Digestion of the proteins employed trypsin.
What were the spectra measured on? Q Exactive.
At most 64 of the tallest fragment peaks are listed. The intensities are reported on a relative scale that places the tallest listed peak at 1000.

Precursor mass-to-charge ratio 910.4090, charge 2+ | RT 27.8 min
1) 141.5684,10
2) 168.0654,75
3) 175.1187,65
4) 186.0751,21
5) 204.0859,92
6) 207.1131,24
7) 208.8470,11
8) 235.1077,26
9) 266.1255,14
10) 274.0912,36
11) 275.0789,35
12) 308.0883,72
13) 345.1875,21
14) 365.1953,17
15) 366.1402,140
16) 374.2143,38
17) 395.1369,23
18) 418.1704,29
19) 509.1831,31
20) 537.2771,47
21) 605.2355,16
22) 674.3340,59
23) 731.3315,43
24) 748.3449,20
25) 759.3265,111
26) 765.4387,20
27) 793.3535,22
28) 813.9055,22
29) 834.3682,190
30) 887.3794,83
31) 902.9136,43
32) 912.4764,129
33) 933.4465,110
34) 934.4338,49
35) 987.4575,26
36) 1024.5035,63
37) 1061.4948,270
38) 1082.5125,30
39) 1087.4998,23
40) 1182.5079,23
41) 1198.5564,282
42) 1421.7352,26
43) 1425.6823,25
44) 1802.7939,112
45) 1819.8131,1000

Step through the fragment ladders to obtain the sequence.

The precursor appears at m/z 910.4090 with charge 2+; its neutral mass is 1818.803 Da.

y-ion series, C-terminus onward, starting at 19.018 (water plus a proton):
y1 175.1187: +156.1009 = R
y3 374.2143: +199.0956 = a gap that may be A + Q (this step gives no order)
y4 537.2771: +163.0628 = Y
y5 674.3340: +137.0569 = H
y6 834.3682: +160.0342 = C(+57.02)
y7 933.4465: +99.0783 = V
y8 1061.4948: +128.0483 = Q
y9 1198.5564: +137.0616 = H
y11 1425.6823: +227.1259 = a gap that may be A + R, or L/I + N, or Q + V (this step gives no order)
Final y -> MH+: 394.13 = a stretch that the mass alone does not identify

b series read N-terminus first; origin at a proton (1.007):
b2 235.1077: +234.1004 = a gap that may be A + Y, or F + S, or H + P (this step gives no order)
b3 395.1369: +160.0292 = C(+57.02)
b4 509.1831: +114.0462 = N
b6 759.3265: +250.1434 = a gap that may be H + L/I (this step gives no order)
b7 887.3794: +128.0529 = Q

The complement of y 1198.5564 lies 113.08 from b 509.1831: L/I

These singly charged ions give only part of the sequence: [234.1004 Da]C[Carbamidomethyl]NLHQVC[Carbamidomethyl]HY[199.0956 Da]R. Read L as L or I.

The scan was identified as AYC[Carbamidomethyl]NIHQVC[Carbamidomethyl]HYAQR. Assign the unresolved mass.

The gap of 234.1004 is AY, calculated 234.100.
The gap of 199.0956 is AQ, calculated 199.096.
The peptide's calculated mass is 1818.804 Da.

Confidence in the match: near certain, 99%
Explained peaks:
| m/z | ion |
|---|---|
| 175.1187 | y1 |
| 207.1131 | a2 |
| 235.1077 | b2 |
| 365.1953 | int(NIH) |
| 374.2143 | y3 |
| 395.1369 | b3 |
| 509.1831 | b4 |
| 537.2771 | y4 |
| 605.2355 | b5-NH3 |
| 674.3340 | y5 |
| 731.3315 | a6 |
| 759.3265 | b6 |
| 793.3535 | y12²⁺ |
| 834.3682 | y6 |
| 887.3794 | b7 |
| 933.4465 | y7 |
| 1061.4948 | y8 |
| 1198.5564 | y9 |
| 1425.6823 | y11 |
| 1819.8131 | parent |